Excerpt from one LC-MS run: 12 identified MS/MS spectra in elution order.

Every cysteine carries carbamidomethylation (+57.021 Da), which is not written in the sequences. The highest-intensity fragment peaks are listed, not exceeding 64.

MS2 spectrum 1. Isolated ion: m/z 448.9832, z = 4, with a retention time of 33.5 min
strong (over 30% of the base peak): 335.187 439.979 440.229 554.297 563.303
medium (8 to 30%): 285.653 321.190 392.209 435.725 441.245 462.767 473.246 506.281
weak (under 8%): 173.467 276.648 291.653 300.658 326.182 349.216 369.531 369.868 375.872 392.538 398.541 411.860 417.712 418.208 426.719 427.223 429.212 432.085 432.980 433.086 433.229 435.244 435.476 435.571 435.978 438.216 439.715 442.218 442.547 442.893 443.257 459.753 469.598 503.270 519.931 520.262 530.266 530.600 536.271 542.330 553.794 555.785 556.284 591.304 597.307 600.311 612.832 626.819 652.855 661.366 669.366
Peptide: GDRGTISTSSRPVSTSGK
Est. probability: 90%
Competing matches: -
PTMs: none | Error: -2.1 ppm | Protein match: E3 ubiquitin-protein ligase MYCBP2 (Mycbp2, F6SMY7) | Position in protein: 2676-2693 | Observed mass: 1791.904 Da | Order not shown by the fragments: G1-I6, S10-S14, T15-S16, G17-K18
Assigned peaks: b6-H2O++ = 291.65 | b6++ = 300.66 | y11+++ = 369.53 | y11+++ 13C = 369.87 | y4 = 392.21 | y12+++ = 398.54 | b9-H2O++ = 429.21 | b9++ = 438.22 | y9++ = 459.75 | y10++ = 503.27 | b16+++ = 530.60 | y11++ = 553.79 | y12++ = 597.31 | b6 = 600.31

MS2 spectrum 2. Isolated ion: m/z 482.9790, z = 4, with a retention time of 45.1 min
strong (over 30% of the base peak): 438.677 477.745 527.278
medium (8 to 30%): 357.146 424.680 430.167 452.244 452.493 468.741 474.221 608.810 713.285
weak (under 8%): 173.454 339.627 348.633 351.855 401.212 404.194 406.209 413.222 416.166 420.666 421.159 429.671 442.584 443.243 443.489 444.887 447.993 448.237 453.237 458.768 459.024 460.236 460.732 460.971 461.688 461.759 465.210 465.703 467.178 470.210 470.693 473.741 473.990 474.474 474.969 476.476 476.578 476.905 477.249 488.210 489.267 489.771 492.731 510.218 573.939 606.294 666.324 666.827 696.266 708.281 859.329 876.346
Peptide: STHASNDYVERPPAPCK
Est. probability: 90%
Competing matches: -
PTMs: only the fixed ones | Error: +1.2 ppm | Protein match: Protein sprouty homolog 3 (Spry3, Q3UUD2) | Position in protein: 20-36 | Observed mass: 1927.887 Da | Order not shown by the fragments: S1-N6, R11-A14, P15-K17
Assigned peaks: b7-NH3++ = 348.63 | y9+++ = 351.86 | b7++ = 357.15 | y3 = 404.19 | y10+++ = 406.21 | y7++ = 413.22 | b8-H2O++ = 429.67 | b8-NH3++ = 430.17 | b8++ = 438.68 | y8-H2O++ = 468.74 | y8++ = 477.75 | b9++ = 488.21 | y9++ = 527.28 | y10++ = 608.81 | y11++ = 666.32 | y11++ 13C = 666.83 | b7 = 713.29 | b8 = 876.35

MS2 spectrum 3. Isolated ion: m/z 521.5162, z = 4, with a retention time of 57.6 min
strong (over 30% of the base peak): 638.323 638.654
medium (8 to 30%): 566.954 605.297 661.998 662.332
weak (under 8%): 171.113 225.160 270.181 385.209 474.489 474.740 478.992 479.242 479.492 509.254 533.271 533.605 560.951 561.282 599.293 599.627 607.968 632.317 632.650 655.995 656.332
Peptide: VAVDTGTQHNQISAGCLRR
Est. probability: 90%
Competing matches: -
PTMs: only the fixed ones | Error: -1.5 ppm | Observed mass: 2082.036 Da | Order not shown by the fragments: G6-R19
Assigned peaks: b2 = 171.11 | b3 = 270.18 | b4 = 385.21 | y17++++ = 478.99 | y17++++ 13C = 479.24 | y17++++ 13C2 = 479.49 | y14+++ = 533.27 | y14+++ 13C = 533.61 | y15+++ = 566.95 | y16+++ = 605.30 | y17+++ = 638.32 | y17+++ 13C = 638.65 | y18+++ = 662.00 | y18+++ 13C = 662.33

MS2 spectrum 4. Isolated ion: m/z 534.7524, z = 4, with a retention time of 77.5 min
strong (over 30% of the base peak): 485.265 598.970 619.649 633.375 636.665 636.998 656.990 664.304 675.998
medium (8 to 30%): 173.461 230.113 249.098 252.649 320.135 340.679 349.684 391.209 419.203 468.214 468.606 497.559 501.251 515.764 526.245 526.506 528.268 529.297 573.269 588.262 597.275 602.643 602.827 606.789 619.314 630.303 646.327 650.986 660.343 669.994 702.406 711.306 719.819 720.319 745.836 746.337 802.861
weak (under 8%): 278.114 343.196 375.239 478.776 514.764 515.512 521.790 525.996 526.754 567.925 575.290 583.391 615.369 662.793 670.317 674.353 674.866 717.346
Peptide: (-17.03)-QHAVINYDQDRDEHWVK
Est. probability: 99%
Competing matches: -
PTMs: cyclisation to pyroglutamate on the N-terminus | Error: -0.7 ppm | Protein match: Centrosomal protein of 170 kDa protein B (Cep170b, Q80U49) | Position in protein: 42-58 | Observed mass: 2134.980 Da | Order not shown by the fragments: Q1-H2, Q9-D12, E13-K17
Assigned peaks: b2 = 249.10 | b3 = 320.14 | y5-H2O++ = 340.68 | y5++ = 349.68 | a4 = 391.21 | b4 = 419.20 | y11+++ = 497.56 | y13+++ = 573.27 | y9++ = 606.79 | b6 = 646.33 | y10++ = 664.30 | b12-NH3++ = 711.31 | b12++ = 719.82 | b12++ 13C = 720.32 | y11++ = 745.84 | y11++ 13C = 746.34 | y12++ = 802.86

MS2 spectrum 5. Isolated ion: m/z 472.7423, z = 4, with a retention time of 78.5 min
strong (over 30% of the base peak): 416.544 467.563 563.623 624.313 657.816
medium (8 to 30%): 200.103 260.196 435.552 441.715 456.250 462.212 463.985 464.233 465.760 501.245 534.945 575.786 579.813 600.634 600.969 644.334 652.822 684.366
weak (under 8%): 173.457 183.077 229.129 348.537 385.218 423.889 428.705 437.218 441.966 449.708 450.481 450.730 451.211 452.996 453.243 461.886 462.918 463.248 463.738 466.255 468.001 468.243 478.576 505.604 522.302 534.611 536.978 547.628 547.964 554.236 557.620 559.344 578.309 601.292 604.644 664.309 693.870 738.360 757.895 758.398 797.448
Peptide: AQSSGAVEDILDRENKR
Est. probability: 99%
Competing matches: -
PTMs: none | Error: -2.4 ppm | Observed mass: 1886.940 Da | Order not shown by the fragments: A1-Q2, G5-A6, L11-R17
Assigned peaks: b2-NH3 = 183.08 | b2 = 200.10 | y8+++ = 348.54 | int. LDR = 385.22 | y11+++ = 462.92 | y11+++ 13C = 463.25 | y7++ = 465.76 | prec-H2O++++ = 468.24 | y13+++ = 505.60 | y8++ = 522.30 | y14+++ = 534.61 | y14+++ 13C = 534.95 | y15+++ = 563.62 | y9++ = 579.81 | b7 = 601.29 | y10++ = 644.33 | y11++ = 693.87 | y13++ = 757.90 | y13++ 13C = 758.40

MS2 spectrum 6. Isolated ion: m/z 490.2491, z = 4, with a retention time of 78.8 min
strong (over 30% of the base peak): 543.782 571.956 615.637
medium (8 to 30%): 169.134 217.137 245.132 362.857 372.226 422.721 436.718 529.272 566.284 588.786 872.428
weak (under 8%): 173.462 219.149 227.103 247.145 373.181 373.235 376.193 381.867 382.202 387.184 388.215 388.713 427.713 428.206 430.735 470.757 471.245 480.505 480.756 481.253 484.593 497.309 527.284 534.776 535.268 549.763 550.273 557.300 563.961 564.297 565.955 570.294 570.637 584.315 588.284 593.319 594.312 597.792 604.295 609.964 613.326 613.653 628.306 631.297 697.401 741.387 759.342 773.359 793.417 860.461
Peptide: LMQDREVPEYLNHVSK
Est. probability: 99%
Competing matches: -
PTMs: none | Error: -2.8 ppm | Protein match: Cullin-4A (Cul4a, Q3TCH7) | Position in protein: 250-265 | Observed mass: 1956.967 Da | Order not shown by the fragments: D4-E6, P8-E9, N12-K16
Assigned peaks: a2 = 217.14 | int. PE = 227.10 | b2 = 245.13 | y9+++ = 362.86 | b6++ = 387.18 | b7-H2O++ = 427.71 | b7-NH3++ = 428.21 | y7++ = 430.74 | b7++ = 436.72 | y13+++ = 529.27 | y9-H2O++ = 534.78 | y9-NH3++ = 535.27 | y9++ = 543.78 | b9++ = 549.76 | y14+++ = 571.96 | y5 = 584.32 | y10++ = 593.32 | y15+++ = 615.64 | b10++ = 631.30 | y6 = 697.40 | b6 = 773.36 | y7 = 860.46 | b7 = 872.43

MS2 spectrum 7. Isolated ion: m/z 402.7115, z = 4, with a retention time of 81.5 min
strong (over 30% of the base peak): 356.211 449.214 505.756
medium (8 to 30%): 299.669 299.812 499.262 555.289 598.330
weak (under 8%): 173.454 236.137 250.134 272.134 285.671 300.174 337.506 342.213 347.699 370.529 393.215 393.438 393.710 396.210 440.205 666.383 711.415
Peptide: DRQVVLPDHFPER
Est. probability: 90%
Competing matches: -
PTMs: none | Error: -2.9 ppm | Protein match: BTB/POZ domain-containing protein KCTD16 (Kctd16, Q5DTY9) | Position in protein: 91-103 | Observed mass: 1606.817 Da | Order not shown by the fragments: D1-R2, Q3-V4, P7-R13
Assigned peaks: b4++ = 250.13 | b2 = 272.13 | b5++ = 299.67 | y7+++ = 299.81 | y8+++ = 337.51 | b6-NH3++ = 347.70 | b6++ = 356.21 | y9+++ = 370.53 | y7-H2O++ = 440.21 | y7++ = 449.21 | b4 = 499.26 | y8++ = 505.76 | y9++ = 555.29 | b5 = 598.33 | b6 = 711.42

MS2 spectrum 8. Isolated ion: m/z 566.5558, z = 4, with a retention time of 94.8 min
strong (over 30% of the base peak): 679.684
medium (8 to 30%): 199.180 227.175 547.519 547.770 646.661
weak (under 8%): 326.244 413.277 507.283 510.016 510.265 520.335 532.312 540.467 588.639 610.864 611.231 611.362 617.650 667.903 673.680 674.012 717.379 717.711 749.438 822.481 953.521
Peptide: LLVSSEDYGRDLTGVQNLRK
Est. probability: 90%
Competing matches: -
PTMs: none | Error: -1.2 ppm | Protein match: Spectrin alpha chain, non-erythrocytic 1 (Sptan1, P16546) | Position in protein: 1785-1804 | Observed mass: 2262.194 Da | Order not shown by the fragments: E6-D7, Y8-K20
Assigned peaks: a2 = 199.18 | b2 = 227.18 | b3 = 326.24 | b4 = 413.28 | y13+++ = 507.28 | y18++++ = 510.02 | y18++++ 13C = 510.27 | y15+++ = 588.64 | y16+++ = 617.65 | y17+++ = 646.66 | y18+++ = 679.68 | y19+++ = 717.38 | y19+++ 13C = 717.71

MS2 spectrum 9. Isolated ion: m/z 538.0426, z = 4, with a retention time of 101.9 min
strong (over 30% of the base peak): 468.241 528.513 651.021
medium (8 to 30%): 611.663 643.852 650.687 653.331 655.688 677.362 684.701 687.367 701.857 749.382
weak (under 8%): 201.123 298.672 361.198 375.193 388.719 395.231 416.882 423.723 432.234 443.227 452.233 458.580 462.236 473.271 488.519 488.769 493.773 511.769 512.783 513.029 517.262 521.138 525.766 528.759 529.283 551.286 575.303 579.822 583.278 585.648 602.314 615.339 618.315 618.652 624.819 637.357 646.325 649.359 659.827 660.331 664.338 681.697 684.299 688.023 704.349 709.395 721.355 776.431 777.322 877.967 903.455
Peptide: TPPVPANVSGATVLREFHTR
Est. probability: 90%
Competing matches: -
PTMs: none | Error: -1.3 ppm | Protein match: Muscular LMNA-interacting protein (Mlip, Q5FW52) | Position in protein: 225-244 | Observed mass: 2148.141 Da | Order not shown by the fragments: P3-V4, P5-N7, T12-R20
Assigned peaks: b4 = 395.23 | y12+++ = 458.58 | y18++++ = 488.52 | y18++++ 13C = 488.77 | y19++++ = 512.78 | y19++++ 13C = 513.03 | y9++ = 579.82 | y16+++ = 585.65 | y10++ = 615.34 | y11++ = 643.85 | y18+++ = 651.02 | b7-NH3 = 660.33 | b7 = 677.36 | y12++ = 687.37 | b8 = 776.43 | y16++ = 877.97 | b10-NH3 = 903.46

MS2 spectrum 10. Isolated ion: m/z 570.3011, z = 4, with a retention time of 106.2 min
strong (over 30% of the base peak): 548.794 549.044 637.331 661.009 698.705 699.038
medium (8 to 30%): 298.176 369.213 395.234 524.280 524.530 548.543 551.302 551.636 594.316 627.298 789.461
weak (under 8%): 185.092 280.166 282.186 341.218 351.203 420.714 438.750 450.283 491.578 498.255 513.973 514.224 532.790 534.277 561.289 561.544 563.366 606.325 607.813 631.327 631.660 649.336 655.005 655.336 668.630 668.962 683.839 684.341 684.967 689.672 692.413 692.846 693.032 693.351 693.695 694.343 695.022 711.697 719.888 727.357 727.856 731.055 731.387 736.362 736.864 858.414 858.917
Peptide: SPLAEEGRLNFSTSPEIFRK
Est. probability: 99%
Competing matches: -
PTMs: none | Error: -0.0 ppm | Observed mass: 2277.175 Da | Order not shown by the fragments: G7-R8, L9-N10, S12-T13, F18-K20
Assigned peaks: b2 = 185.09 | b3-H2O = 280.17 | y4++ = 282.19 | b3 = 298.18 | a4 = 341.22 | b4-H2O = 351.20 | b4 = 369.21 | y6++ = 395.23 | b8++ = 420.71 | y7++ = 438.75 | y3 = 450.28 | b5 = 498.26 | y9-NH3++ = 524.28 | y9++ = 532.79 | b10++ = 534.28 | y19++++ = 548.54 | y19++++ 13C = 548.79 | y19++++ 13C2 = 549.04 | y14+++ = 551.30 | y14+++ 13C = 551.64 | y4 = 563.37 | y15+++ = 594.32 | y10++ = 606.33 | b11++ = 607.81 | b6 = 627.30 | y16+++ = 637.33 | y17+++ = 661.01 | y5 = 692.41 | b13-H2O++ = 692.85 | y18+++ = 698.71 | y18+++ 13C = 699.04 | y12++ = 719.89 | y19+++ = 731.06 | y19+++ 13C = 731.39 | b14-H2O++ = 736.36 | b14-H2O++ 13C = 736.86 | y6 = 789.46 | b16++ = 858.41 | b16++ 13C = 858.92

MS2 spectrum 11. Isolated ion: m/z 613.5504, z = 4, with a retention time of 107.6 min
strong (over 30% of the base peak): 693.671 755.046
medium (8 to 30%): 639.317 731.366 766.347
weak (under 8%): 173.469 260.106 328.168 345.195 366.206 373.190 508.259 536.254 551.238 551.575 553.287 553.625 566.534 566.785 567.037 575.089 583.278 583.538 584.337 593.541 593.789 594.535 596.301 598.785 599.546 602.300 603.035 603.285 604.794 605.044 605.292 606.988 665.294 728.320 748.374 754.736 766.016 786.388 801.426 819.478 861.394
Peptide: GMALYEEEQVERIGDIEERGK
Est. probability: 90%
Competing matches: -
PTMs: none | Error: -0.9 ppm | Protein match: Rabphilin-3A (Rph3a, P47708) | Position in protein: 520-540 | Observed mass: 2450.172 Da | Order not shown by the fragments: G1-M2, E8-D15, I16-K21
Assigned peaks: b3 = 260.11 | a4 = 345.20 | y6++ = 366.21 | b4 = 373.19 | a5 = 508.26 | b5 = 536.25 | y14+++ = 553.29 | y14+++ 13C = 553.63 | y19++++ = 566.53 | y19++++ 13C = 566.79 | y19++++ 13C2 = 567.04 | y15+++ = 596.30 | y16+++ = 639.32 | b6 = 665.29 | y17+++ = 693.67 | y18+++ = 731.37 | y19+++ = 755.05

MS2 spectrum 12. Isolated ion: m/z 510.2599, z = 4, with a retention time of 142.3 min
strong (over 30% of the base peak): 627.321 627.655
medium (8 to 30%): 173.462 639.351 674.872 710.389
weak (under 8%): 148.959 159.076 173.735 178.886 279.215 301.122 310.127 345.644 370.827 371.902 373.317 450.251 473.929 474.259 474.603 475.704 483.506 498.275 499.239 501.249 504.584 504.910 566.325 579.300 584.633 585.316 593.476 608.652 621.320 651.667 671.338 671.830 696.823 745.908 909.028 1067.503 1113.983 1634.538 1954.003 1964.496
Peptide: SAGACTAAAFLREFVTHTK
Est. probability: 90%
Competing matches: -
PTMs: only the fixed ones | Error: +0.1 ppm | Protein match: Cytosol aminopeptidase (Lap3, Q9CPY7) | Position in protein: 458-476 | Observed mass: 2037.010 Da | Order not shown by the fragments: S1-A2, G3-A4, C5-T6, F10-K19
Assigned peaks: b2 = 159.08 | y11+++ = 450.25 | y12+++ = 473.93 | y12+++ 13C = 474.26 | y15+++ = 584.63 | y17+++ = 627.32 | y17+++ 13C = 627.66 | y10++ = 639.35 | y11++ = 674.87 | y12++ = 710.39 | y13++ = 745.91

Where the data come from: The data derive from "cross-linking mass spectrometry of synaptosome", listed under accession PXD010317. The sample was taken from Mus musculus. Cross-linking mass spectrometry with the MS-cleavable cross-linker DSSO was used to map protein-protein interactions and complex architecture in synaptosome and microsome fractions from mouse hippocampus and cerebellum. Each preparation was fractionated by strong cation exchange and the later, higher-charged fractions were analysed by LC-MS. Sample details: run type: fraction series; strain: C57BL/6; material: hippocampus; extract: synaptosome fraction; treatment: DSSO cross-linking; fraction: SCX fraction 18. The peptides result from digestion with trypsin. The fragmentation method was CID, and the measurements were made on LTQ Orbitrap Elite.